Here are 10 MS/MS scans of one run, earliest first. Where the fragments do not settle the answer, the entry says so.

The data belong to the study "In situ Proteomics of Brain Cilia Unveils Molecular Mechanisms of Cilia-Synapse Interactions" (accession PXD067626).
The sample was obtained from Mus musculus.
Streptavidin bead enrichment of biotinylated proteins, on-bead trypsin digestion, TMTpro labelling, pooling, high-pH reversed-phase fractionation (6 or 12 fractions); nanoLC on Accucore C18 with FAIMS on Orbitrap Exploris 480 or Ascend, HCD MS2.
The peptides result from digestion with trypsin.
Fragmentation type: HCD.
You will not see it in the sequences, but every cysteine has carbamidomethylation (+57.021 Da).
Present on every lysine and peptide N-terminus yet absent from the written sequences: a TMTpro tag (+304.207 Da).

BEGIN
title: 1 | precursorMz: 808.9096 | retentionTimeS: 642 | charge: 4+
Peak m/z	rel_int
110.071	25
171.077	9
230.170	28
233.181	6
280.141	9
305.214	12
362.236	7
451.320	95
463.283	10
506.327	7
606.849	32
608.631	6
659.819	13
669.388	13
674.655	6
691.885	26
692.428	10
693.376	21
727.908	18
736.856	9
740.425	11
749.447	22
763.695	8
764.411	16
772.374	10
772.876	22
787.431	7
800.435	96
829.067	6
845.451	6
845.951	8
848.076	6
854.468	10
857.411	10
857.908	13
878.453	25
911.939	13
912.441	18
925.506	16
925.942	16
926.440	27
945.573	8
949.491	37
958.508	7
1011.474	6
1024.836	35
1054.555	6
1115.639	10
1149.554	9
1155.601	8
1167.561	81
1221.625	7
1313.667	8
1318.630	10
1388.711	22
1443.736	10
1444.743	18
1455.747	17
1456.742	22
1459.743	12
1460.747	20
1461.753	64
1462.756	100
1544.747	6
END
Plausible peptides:
1. GDRGENGSP[+15.9949]GAPGAP[+15.9949]GHP[+15.9949]GPP[+15.9949]GPVGPSGK: long shot, 30%
Fragment matches: 110.071 [imm. H], 305.214 [cleaved tag], 362.236 [b1], 451.320 [y1], 606.849 [y10^2], 659.819 [b11^2], 691.885 [y12^2], 692.428 [y4], 736.856 [b13^2], 749.447 [y5], 772.374 [b14^2], 845.451 [y15^2], 845.951 [y15^2+i], 857.411 [b16^2], 857.908 [b16^2+i], 925.942 [b17^2], 926.440 [b17^2+i], 945.573 [y7], 949.491 [y18-NH3^2], 1115.639 [y9], 1318.630 [b11]

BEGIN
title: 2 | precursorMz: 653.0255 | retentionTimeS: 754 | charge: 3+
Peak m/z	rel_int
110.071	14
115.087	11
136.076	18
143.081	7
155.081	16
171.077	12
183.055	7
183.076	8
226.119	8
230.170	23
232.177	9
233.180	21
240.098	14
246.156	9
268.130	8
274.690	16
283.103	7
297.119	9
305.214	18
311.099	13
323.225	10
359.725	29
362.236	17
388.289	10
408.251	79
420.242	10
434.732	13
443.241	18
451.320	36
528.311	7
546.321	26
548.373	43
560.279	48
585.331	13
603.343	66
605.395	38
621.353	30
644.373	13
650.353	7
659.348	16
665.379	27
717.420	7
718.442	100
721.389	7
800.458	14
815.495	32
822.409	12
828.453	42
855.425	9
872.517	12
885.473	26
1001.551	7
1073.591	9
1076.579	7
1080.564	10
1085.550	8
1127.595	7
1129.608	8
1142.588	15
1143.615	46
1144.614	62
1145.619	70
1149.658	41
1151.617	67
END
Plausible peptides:
1. GPSGPQGP[+15.9949]SGPP[+15.9949]GPK: likely, 75%
Fragment matches: 143.081 [internal GP[+15.9949]-CO], 155.081 [internal GP], 171.077 [internal GP[+15.9949]], 226.119 [internal PQ], 268.130 [internal GPP[+15.9949]], 274.690 [y2^2], 305.214 [cleaved tag], 359.725 [y4^2], 362.236 [b1], 408.251 [y5^2], 451.320 [y1], 528.311 [b3-H2O], 546.321 [b3], 548.373 [y2], 585.331 [b4-H2O], 603.343 [b4], 605.395 [y3], 718.442 [y4], 800.458 [a6], 815.495 [y5], 828.453 [b6], 872.517 [y6], 885.473 [b7], 1085.550 [b9], 1129.608 [y9]

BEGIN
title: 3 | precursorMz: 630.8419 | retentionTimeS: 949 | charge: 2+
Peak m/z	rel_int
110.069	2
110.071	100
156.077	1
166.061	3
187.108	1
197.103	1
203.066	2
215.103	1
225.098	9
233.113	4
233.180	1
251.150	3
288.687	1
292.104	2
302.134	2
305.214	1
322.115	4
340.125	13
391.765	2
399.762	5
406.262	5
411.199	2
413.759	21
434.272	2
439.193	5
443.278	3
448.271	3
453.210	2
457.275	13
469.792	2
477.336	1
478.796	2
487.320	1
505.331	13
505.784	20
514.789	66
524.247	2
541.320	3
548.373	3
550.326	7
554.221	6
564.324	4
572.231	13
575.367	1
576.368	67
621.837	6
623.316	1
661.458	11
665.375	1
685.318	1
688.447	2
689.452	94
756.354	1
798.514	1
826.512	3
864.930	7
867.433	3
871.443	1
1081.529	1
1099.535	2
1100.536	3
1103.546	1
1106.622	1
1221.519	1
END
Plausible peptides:
1. TVAIHSDVD: near certain, 99%
Fragment matches: 110.071 [imm. H], 197.103 [internal HS-CO], 203.066 [internal SD], 215.103 [y2-H2O], 225.098 [internal HS], 233.113 [y2], 251.150 [internal IH], 302.134 [internal SDV], 305.214 [cleaved tag], 322.115 [internal HSD-H2O], 340.125 [internal HSD], 406.262 [b1], 413.759 [b5^2], 439.193 [internal HSDV], 448.271 [b6-H2O^2], 453.210 [internal IHSD], 457.275 [b6^2], 477.336 [a2], 487.320 [b2-H2O], 505.331 [b2], 505.784 [b7-H2O^2], 514.789 [b7^2], 548.373 [a3], 554.221 [y5-H2O], 564.324 [b8^2], 572.231 [y5], 576.368 [b3], 621.837 [precursor-H2O^2], 661.458 [a4], 685.318 [y6], 689.452 [b4], 756.354 [y7], 798.514 [a5], 826.512 [b5]

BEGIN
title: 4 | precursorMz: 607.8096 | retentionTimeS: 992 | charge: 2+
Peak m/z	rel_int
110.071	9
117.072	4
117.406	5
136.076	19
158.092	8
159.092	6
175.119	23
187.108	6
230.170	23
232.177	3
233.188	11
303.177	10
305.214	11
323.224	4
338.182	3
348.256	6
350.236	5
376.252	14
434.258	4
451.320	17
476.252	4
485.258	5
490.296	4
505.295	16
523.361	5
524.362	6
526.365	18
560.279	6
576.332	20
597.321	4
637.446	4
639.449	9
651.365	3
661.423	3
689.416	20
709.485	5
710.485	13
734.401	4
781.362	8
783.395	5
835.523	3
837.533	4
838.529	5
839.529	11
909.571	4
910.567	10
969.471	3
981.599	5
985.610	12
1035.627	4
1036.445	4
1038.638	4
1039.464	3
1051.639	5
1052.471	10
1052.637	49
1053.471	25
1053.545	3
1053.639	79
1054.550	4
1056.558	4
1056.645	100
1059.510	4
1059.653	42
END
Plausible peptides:
1. EYWEGAR: toss-up, 60%
Fragment matches: 136.076 [imm. Y], 158.092 [y1-NH3], 159.092 [imm. W], 175.119 [y1], 303.177 [y3], 305.214 [cleaved tag], 434.258 [b1], 597.321 [b2], 781.362 [y6], 783.395 [b3], 969.471 [b5]

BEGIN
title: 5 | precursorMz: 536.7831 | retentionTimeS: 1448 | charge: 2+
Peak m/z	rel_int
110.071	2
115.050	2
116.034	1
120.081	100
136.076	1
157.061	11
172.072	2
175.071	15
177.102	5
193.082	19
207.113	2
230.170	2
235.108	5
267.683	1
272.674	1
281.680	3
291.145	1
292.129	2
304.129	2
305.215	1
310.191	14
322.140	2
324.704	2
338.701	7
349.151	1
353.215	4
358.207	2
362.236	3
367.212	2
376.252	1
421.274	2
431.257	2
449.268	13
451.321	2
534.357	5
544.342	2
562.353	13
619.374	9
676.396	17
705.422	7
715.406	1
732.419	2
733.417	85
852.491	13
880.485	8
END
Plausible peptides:
1. GSLGGGFSS: near certain, 99%
Fragment matches: 115.050 [internal GG], 120.081 [imm. F], 172.072 [internal GGG], 175.071 [y2-H2O], 193.082 [y2], 207.113 [internal FS-CO], 235.108 [internal FS], 292.129 [internal GFS], 305.215 [cleaved tag], 322.140 [y3-H2O], 349.151 [internal GGFS], 362.236 [b1], 421.274 [a2], 431.257 [b2-H2O], 449.268 [b2], 534.357 [a3], 544.342 [b3-H2O], 562.353 [b3], 619.374 [b4], 676.396 [b5], 705.422 [a6], 715.406 [b6-H2O], 733.417 [b6], 852.491 [a7], 880.485 [b7]

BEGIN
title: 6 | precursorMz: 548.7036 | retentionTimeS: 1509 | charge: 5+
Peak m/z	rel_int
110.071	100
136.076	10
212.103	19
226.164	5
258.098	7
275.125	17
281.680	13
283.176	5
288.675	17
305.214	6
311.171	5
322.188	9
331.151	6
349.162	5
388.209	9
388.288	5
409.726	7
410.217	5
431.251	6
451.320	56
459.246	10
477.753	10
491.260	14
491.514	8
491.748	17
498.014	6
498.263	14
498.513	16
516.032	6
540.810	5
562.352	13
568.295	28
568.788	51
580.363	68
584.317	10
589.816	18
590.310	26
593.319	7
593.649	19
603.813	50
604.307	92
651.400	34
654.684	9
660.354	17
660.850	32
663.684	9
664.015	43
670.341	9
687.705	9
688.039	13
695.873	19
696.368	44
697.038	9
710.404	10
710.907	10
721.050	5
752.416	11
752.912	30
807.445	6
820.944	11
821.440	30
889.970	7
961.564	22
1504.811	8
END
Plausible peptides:
1. RDQN[+0.9840]YPGAIAIHHPNVAEK: toss-up, 60%
2. RDQ[+0.9840]NYPGAIAIHHPNVAEK: long shot, 30%
The peaks do not settle the modification site.
Fragment matches, assuming the first: 110.071 [imm. H], 136.076 [imm. Y], 212.103 [internal PN], 226.164 [y1^2], 275.125 [internal HH], 281.680 [y2-H2O^2], 288.675 [b2^2], 305.214 [cleaved tag], 311.171 [internal PNV], 322.188 [internal AIH], 349.162 [internal HPN], 388.209 [internal IHH], 410.217 [b4^2], 451.320 [y1], 459.246 [internal AIHH], 491.748 [b5^2], 540.810 [y7-H2O^2], 562.352 [y2-H2O], 568.788 [b7^2], 580.363 [y2], 593.649 [b13^3], 604.307 [b8^2], 651.400 [y3], 660.850 [b9^2], 664.015 [b15^3], 696.368 [b10^2], 697.038 [b16^3], 710.404 [y10^2], 710.907 [y10^2+i], 752.912 [b11^2], 821.440 [b12^2], 889.970 [b13^2], 961.564 [y6], 1504.811 [b11]

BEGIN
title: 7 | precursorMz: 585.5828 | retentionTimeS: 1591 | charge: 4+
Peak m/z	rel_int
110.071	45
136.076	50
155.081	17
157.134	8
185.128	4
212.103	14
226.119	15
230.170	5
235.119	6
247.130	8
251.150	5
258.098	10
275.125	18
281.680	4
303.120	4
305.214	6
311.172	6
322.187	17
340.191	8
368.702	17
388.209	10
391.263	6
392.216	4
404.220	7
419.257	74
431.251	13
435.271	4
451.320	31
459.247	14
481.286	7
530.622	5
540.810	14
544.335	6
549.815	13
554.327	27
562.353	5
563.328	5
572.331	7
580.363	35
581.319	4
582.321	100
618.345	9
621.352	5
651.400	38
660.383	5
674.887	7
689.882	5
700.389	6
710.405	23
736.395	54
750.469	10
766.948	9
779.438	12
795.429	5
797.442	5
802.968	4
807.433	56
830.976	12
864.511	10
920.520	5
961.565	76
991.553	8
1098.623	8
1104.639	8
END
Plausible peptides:
1. NYPGAIAIHHPNVAEK: near certain, 99%
Fragment matches: 110.071 [imm. H], 136.076 [imm. Y], 155.081 [internal PG], 157.134 [internal AI-CO], 185.128 [internal AI], 212.103 [internal PN], 226.119 [internal PGA], 235.119 [internal HP], 247.130 [internal HH-CO], 251.150 [internal IH], 275.125 [internal HH], 281.680 [y2-H2O^2], 305.214 [cleaved tag], 311.172 [internal PNV], 322.187 [internal AIH], 388.209 [internal IHH], 391.263 [a1], 419.257 [b1], 435.271 [internal IAIH], 451.320 [y1], 459.247 [internal AIHH], 481.286 [y6^2], 530.622 [b12^3], 540.810 [y7-H2O^2], 549.815 [y7^2], 562.353 [y2-H2O], 580.363 [y2], 582.321 [b2], 618.345 [y8^2], 621.352 [b9^2], 651.400 [y3], 674.887 [y9^2], 689.882 [b10^2], 710.405 [y10^2], 736.395 [b4], 750.469 [y4], 766.948 [y11^2], 779.438 [a5], 795.429 [b12^2], 807.433 [b5], 830.976 [y13^2], 864.511 [y5], 920.520 [b6], 961.565 [y6], 991.553 [b7], 1098.623 [y7], 1104.639 [b8]

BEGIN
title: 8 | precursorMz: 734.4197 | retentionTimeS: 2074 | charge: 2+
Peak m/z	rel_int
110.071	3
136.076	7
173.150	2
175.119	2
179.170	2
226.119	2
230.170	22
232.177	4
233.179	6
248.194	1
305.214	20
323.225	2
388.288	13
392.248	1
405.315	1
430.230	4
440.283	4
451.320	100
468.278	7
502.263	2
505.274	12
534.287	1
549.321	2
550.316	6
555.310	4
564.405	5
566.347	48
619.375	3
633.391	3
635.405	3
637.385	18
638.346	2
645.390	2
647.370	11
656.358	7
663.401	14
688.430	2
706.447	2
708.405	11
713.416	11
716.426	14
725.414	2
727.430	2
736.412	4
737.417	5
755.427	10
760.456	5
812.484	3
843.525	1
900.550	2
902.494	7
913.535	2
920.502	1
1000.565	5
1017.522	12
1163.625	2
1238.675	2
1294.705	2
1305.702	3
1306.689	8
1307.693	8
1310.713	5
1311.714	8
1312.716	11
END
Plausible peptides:
1. YSTVFDK: near certain, 99%
Fragment matches: 136.076 [imm. Y], 305.214 [cleaved tag], 440.283 [a1], 451.320 [y1], 468.278 [b1], 549.321 [y2-NH3], 555.310 [b2], 566.347 [y2], 638.346 [b3-H2O], 656.358 [b3], 713.416 [y3], 725.414 [precursor-H2O^2], 727.430 [a4], 737.417 [b4-H2O], 755.427 [b4], 812.484 [y4], 902.494 [b5], 913.535 [y5], 1000.565 [y6], 1017.522 [b6]

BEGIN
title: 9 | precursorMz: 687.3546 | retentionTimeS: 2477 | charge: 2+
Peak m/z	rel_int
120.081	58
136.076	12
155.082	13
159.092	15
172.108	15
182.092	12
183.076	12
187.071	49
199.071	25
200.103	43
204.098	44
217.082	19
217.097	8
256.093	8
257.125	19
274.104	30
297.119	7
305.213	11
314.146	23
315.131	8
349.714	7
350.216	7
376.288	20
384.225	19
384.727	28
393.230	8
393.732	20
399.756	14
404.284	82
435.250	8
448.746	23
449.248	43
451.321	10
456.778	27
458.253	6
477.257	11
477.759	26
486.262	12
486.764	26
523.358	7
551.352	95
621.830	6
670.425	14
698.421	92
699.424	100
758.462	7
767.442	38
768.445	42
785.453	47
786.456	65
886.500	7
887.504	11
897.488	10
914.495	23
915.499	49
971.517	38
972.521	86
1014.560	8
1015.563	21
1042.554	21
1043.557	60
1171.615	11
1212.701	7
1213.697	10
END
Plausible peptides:
1. VFFSEGAQAN: near certain, 99%
Fragment matches: 120.081 [imm. F], 187.071 [y2-NH3], 204.098 [y2], 256.093 [internal SEG-H2O], 257.125 [internal GAQ], 274.104 [internal SEG], 305.213 [cleaved tag], 314.146 [y3-H2O], 315.131 [y3-NH3], 376.288 [a1], 404.284 [b1], 523.358 [a2], 551.352 [b2], 670.425 [a3], 698.421 [b3], 767.442 [b4-H2O], 785.453 [b4], 886.500 [a5], 914.495 [b5], 971.517 [b6], 1014.560 [a7], 1042.554 [b7]

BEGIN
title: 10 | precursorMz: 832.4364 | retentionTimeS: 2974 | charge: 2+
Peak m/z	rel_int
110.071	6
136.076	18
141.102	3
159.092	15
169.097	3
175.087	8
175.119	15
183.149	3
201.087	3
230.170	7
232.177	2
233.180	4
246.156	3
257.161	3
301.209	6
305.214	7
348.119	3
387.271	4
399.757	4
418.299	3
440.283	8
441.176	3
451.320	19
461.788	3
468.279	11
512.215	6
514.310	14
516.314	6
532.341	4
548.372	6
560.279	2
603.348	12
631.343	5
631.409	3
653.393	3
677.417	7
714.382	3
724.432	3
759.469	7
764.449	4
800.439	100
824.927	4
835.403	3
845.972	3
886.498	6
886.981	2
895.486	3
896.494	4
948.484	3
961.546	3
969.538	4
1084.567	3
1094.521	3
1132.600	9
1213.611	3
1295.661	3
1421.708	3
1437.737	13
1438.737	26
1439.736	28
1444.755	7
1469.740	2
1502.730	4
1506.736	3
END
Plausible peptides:
1. YYM[+15.9949]GLAEELVR: very likely, 95%
Fragment matches: 136.076 [imm. Y], 175.119 [y1], 257.161 [y2-NH3], 305.214 [cleaved tag], 387.271 [y3], 440.283 [a1], 468.279 [b1], 516.314 [y4], 603.348 [a2], 631.343 [b2], 714.382 [b3-CH4SO], 800.439 [precursor-CH4SO^2], 835.403 [b4], 886.498 [y8], 948.484 [b5], 969.538 [y9-CH4SO], 1084.567 [b7-CH4SO], 1132.600 [y10-CH4SO], 1213.611 [b8-CH4SO]